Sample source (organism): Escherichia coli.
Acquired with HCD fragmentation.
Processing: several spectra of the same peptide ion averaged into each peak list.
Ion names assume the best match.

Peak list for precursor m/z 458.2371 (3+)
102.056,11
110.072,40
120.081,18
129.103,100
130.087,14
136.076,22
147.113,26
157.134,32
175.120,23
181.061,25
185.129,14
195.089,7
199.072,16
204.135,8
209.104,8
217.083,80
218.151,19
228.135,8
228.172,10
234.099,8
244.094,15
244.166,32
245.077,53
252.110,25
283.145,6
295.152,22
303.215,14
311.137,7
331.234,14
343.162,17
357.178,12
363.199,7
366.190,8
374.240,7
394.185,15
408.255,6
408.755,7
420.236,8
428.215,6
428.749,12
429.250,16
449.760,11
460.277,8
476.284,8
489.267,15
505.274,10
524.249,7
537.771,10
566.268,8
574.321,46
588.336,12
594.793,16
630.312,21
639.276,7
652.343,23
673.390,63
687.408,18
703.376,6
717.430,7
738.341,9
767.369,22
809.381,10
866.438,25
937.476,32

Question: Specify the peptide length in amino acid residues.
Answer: 13 residues long.

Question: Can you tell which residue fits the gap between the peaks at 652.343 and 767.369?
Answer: Difference 115.026, in line with aspartate (D) (residue mass 115.027).

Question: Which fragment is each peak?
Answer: y1 (147.113) | y2 (303.215) | y4 (505.274) | y5 (652.343) | y6 (767.369) | y7 (866.438) | y8 (937.476) | y9^2 (537.771) | y11^2 (594.793) | y12^2 (630.312) | b2 (185.129) | y1-18 (129.103) | y1-17 (130.087) | a2 (157.134) | int. GGH (252.110) | Imm-H (110.072) | Imm-F (120.081)

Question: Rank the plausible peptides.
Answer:
1. LAGGHAVDFSDRK (prob. 0.99)

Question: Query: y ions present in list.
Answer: y1, y2, y4, y5, y6, y7, y8, y9, y11 and y12.

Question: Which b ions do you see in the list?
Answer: b2.

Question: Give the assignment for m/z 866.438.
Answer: m/z 866.438 is labelled y7, which refers to the last 7 residues (VDFSDRK), charge 1+.